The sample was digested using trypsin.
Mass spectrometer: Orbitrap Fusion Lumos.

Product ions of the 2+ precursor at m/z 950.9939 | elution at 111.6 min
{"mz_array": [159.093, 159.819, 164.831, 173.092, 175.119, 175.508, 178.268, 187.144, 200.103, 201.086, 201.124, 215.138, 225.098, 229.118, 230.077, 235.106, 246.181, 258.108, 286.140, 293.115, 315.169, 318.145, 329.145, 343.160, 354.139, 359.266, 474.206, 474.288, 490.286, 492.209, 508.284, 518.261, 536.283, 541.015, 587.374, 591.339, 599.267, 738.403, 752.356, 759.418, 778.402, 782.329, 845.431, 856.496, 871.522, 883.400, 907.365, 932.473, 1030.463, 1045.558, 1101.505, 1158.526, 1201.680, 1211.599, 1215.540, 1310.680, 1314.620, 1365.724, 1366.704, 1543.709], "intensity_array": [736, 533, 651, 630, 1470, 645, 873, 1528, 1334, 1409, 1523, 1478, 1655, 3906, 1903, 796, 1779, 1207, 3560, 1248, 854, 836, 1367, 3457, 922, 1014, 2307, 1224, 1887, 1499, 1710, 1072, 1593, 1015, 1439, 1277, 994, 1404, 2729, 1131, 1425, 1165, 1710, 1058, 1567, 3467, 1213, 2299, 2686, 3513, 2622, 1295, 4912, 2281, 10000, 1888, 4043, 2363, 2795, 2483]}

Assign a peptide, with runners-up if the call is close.
DLGIHSEMFAGGVIDLVK (confident, 99%)

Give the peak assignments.
1215.540: b12+, 1314.620: b13+, 229.118: b2+, 286.140: b3+, 883.400: b8+, 752.356: b7+, 1030.463: b9+, 1101.505: b10+, 1365.724: y13+, 246.181: y2+, 508.284: a5+, 225.098: int(HS), 536.283: b5+, 871.522: y9+, 201.124: a2+, 587.374: y5+, 1158.526: b11+, 474.288: y4+, 359.266: y3+, 599.267: b12-H2O++, 354.139: int(HSE)

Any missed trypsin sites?
No missed sites.

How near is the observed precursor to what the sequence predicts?
-1.7 ppm, based on a calculated m/z of 950.9955.

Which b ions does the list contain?
b2, b3, b5, b7, b8, b9, b10, b11, b12 and b13.